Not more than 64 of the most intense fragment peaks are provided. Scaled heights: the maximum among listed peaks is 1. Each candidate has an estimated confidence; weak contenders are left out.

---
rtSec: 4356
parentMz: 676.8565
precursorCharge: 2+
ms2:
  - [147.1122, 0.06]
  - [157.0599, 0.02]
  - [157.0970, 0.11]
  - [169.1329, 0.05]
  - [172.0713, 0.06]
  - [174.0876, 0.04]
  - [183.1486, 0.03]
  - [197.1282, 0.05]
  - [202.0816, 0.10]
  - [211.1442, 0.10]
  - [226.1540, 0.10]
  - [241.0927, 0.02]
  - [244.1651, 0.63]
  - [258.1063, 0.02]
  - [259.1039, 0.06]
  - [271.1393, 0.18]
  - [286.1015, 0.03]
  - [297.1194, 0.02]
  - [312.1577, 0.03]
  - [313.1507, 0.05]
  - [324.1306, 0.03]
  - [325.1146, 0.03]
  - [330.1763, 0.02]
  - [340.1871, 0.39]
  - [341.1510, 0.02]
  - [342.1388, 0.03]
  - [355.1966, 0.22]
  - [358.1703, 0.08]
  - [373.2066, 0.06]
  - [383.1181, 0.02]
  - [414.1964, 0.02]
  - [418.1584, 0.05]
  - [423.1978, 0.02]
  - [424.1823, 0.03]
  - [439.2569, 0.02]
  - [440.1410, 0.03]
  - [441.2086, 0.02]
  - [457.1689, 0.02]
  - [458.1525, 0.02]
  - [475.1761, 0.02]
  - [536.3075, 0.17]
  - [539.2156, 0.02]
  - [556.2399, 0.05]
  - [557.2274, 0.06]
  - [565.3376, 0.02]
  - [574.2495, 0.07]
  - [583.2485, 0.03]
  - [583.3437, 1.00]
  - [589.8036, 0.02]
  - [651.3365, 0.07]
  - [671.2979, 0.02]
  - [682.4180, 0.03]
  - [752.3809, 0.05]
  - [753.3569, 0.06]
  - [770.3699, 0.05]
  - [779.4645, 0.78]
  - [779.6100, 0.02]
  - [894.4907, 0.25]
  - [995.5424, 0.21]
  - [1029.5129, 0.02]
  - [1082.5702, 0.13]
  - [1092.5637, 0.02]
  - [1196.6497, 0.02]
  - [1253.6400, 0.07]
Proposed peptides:
1. VGNSTDPVPLEPK (99%)
Calculated monoisotopic mass: 1351.6983 Da; Precursor error: +0.1 ppm; Share of listed intensity explained: 87%; Backbone bonds with an ion: 11 of 12; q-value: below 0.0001; Taxon: Bdellovibrio bacteriovorus; Residues whose order the peaks leave open: P9-L10
Ion assignments:
  147.1122 y1
  157.0970 b2
  169.1329 internal PV-CO
  172.0713 internal GN
  174.0876 internal NS-CO
  183.1486 internal PL-CO
  197.1282 internal PV
  202.0816 internal NS
  211.1442 internal PL
  226.1540 y2-H2O
  241.0927 internal GNS-H2O
  244.1651 y2
  259.1039 internal GNS
  271.1393 b3
  330.1763 a4
  340.1871 internal PLE
  355.1966 y3-H2O
  358.1703 b4
  373.2066 y3
  418.1584 internal NSTD
  439.2569 internal VPLE
  441.2086 b5-H2O
  536.3075 internal PVPLE
  556.2399 b6-H2O
  565.3376 y5-H2O
  574.2495 b6
  583.3437 y5
  589.8036 y11-H2O++
  671.2979 b7
  682.4180 y6
  770.3699 b8
  779.4645 y7
  894.4907 y8
  995.5424 y9
  1082.5702 y10
  1253.6400 y12

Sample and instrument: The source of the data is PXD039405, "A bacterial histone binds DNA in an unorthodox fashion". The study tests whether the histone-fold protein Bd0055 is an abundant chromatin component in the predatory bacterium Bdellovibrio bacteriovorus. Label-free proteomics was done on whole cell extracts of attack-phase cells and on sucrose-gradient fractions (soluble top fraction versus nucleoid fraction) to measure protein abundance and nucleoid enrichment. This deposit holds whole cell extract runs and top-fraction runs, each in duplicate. Conditions of this sample: organism: Bdellovibrio bacteriovorus; material: cells; extract: whole cell extract; method: Q Exactive, HCD, 120 min gradient. Enzyme: trypsin. Acquired with HCD fragmentation.